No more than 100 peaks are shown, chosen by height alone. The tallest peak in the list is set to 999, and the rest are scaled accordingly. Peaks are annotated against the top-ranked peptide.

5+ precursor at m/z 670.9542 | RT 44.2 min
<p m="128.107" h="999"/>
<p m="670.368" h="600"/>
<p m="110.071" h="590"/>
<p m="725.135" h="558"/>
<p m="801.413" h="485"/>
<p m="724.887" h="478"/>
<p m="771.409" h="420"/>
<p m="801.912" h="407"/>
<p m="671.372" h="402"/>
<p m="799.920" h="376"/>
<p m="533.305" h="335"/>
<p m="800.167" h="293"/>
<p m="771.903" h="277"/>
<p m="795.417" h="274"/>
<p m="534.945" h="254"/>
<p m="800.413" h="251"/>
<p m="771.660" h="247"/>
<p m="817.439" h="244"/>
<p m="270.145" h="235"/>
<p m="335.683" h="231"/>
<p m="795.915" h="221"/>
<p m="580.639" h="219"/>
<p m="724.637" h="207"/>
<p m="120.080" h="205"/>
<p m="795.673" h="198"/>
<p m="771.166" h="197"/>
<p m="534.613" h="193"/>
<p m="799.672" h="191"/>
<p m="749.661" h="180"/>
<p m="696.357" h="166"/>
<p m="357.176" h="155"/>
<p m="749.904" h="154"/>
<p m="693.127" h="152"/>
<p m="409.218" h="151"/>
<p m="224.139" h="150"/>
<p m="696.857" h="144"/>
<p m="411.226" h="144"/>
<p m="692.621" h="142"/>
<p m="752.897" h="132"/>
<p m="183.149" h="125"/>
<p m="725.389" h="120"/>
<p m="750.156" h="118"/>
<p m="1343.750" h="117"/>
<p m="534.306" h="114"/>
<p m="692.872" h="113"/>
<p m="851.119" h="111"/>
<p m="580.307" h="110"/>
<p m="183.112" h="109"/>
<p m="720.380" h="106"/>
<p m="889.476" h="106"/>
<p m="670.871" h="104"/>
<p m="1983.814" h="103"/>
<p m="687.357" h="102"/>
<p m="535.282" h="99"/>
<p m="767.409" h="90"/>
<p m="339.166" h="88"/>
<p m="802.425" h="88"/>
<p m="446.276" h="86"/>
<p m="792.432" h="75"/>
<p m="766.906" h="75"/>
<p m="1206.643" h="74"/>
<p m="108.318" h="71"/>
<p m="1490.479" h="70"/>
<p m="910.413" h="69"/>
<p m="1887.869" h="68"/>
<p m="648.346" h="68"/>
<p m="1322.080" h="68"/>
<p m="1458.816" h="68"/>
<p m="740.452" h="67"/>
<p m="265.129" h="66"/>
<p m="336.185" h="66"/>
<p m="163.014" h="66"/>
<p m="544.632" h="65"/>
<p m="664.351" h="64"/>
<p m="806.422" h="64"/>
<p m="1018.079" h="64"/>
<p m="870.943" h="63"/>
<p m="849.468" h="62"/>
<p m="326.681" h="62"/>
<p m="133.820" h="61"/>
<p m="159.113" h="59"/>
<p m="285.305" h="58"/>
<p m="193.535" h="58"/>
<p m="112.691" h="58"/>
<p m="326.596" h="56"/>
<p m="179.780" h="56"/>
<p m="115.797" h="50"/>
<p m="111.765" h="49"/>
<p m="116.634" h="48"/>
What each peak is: y4+ 446.276, y5+ +S 533.305, y6++ +H 335.683, y7+ +F 817.439, y7++ 409.218, y13++ 696.357, y14++ +I 752.897, y15++ +P 801.413, y15+++ 534.613, y16+++ +H 580.307, b2+ +[Acetyl]-LN 270.145, b3+ +S 357.176, y6-H2O++ 326.681, y13-H2O++ 687.357, b3-H2O+ 339.166, a1+ 128.107, imm. H 110.071, imm. F 120.080, y6++ isotope 336.185, y5+ isotope 534.306, y15+++ isotope 534.945, y15+++ 2nd isotope 535.282, y16+++ isotope 580.639, y13++ isotope 696.857, y15++ isotope 801.912
What it could be:
  [Acetyl]-LNSVQSSERPLFLVHPIEGSTTVFHSLASR, probability 90%
Modifications: acetylation on the N-terminus
Monoisotopic mass: 3349.7419 Da
Precursor mass error: -2.2 ppm
Share of listed intensity explained: 39%
Bond coverage: 10 of 29
From protein: Fatty acid synthase (FASN, P49327)
Protein's organism: Homo sapiens

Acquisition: Taxonomy: Homo sapiens. Enzyme: trypsin. Fragmentation technique: HCD.